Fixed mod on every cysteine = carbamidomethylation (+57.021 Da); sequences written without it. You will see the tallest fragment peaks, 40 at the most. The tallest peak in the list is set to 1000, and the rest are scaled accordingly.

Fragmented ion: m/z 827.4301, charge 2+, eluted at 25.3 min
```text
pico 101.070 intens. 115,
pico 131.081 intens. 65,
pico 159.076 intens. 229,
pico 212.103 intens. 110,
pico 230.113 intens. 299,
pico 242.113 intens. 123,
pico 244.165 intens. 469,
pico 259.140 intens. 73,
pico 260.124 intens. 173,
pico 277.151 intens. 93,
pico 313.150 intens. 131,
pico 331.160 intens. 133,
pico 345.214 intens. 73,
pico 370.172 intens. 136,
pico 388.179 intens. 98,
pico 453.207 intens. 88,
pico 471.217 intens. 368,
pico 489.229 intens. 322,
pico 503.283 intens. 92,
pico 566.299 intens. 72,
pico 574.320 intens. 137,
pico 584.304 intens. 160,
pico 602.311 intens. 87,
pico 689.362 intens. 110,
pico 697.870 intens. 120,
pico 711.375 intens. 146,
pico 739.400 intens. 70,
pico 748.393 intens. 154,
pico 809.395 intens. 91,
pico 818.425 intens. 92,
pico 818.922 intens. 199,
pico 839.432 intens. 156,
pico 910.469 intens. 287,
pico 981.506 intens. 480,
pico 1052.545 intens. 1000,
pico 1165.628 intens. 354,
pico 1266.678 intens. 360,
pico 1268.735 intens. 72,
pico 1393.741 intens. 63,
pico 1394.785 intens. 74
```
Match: SATQTIAAAQHAASTPK [0.99]
Modified residues: none; Elemental formula: C69H116N22O25; Calculated monoisotopic mass: 1652.8482 Da; Mass error: -1.5 ppm; Source protein: Talin-1 (TLN1, Q9Y490); Location: 927-943; Protein's organism: Homo sapiens; Neutral mass: 1652.846 Da; Residues the ladder does not order: S1-A2, A13-S14, P16-K17
Fragment annotation:
101.070: imm. Q
131.081: a2
159.076: b2
212.103: int(TQ-H2O)
230.113: int(TQ)
242.113: b3-H2O
244.165: y2
260.124: b3
313.150: int(TQT-H2O)
331.160: int(TQT)
345.214: y3
370.172: b4-H2O
388.179: b4
471.217: b5-H2O
489.229: b5
503.283: y5
574.320: y6
584.304: b6-H2O
602.311: b6
689.362: y14-NH3++
697.870: y14++
711.375: y7
748.393: y15++
818.425: precursor-H2O++
818.922: precursor-NH3++
839.432: y8
910.469: y9
981.506: y10
1052.545: y11
1165.628: y12
1266.678: y13

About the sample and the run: The analysed material came from Homo sapiens. Fragmentation type: HCD.